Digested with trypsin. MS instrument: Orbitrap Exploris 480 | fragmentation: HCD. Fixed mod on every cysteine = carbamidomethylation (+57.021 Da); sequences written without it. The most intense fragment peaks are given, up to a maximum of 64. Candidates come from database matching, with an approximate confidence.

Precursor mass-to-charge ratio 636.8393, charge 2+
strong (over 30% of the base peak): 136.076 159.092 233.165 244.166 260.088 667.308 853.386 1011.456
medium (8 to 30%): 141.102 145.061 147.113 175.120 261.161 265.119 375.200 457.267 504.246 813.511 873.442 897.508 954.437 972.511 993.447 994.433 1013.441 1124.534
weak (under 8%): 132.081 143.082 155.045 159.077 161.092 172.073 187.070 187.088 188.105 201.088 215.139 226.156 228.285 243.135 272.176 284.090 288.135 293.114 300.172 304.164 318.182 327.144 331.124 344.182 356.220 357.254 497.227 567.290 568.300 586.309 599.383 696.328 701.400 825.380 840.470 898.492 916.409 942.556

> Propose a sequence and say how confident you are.
SGDAETLELIPK (99%)

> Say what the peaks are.
- 145.061: b2
- 147.113: y1
- 226.156: y2-H2O
- 244.166: y2
- 260.088: b3
- 331.124: b4
- 357.254: y3
- 599.383: y5
- 813.511: y7
- 942.556: y8
Probably mixed in: FLGTWYEAER, charge 2, m/z 636.31; its peaks: y1 175.120, b2 261.161, y2 304.164, b3 318.182, y3 375.200, y4 504.246, y5 667.308, y6 853.386, y7 954.437, y8 1011.456, y9 1124.534